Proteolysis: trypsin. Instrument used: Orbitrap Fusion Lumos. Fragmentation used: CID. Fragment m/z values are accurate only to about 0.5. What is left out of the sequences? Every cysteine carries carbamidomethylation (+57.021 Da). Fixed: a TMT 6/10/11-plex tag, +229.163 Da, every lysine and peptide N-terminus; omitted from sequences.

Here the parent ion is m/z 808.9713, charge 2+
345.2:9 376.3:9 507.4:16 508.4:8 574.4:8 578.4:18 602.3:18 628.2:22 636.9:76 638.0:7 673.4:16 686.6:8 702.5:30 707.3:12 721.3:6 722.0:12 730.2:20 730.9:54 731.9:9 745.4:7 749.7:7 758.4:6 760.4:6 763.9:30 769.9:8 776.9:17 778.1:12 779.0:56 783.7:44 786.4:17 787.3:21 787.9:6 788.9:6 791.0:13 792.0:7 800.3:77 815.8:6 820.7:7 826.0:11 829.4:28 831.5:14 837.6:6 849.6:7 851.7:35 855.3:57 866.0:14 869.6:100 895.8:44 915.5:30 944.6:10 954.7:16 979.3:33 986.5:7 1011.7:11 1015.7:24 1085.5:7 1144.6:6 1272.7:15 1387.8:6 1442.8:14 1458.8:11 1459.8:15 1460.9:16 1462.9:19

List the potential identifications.
DQEALEAVKR - 0.99

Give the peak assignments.
702.5 y(4)
831.5 y(5)
944.6 y(6)
1015.7 y(7)
1144.6 y(8)
1272.7 y(9)
636.9 y(9)^2
345.2 b(1)
602.3 b(3)
673.4 b(4)
786.4 b(5)
915.5 b(6)
986.5 b(7)
1085.5 b(8)
1442.8 b(9)
722.0 b(9)^2
574.4 a(3)
758.4 a(5)
800.3 parent-18^2

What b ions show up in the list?
b1, b3, b4, b5, b6, b7, b8 and b9.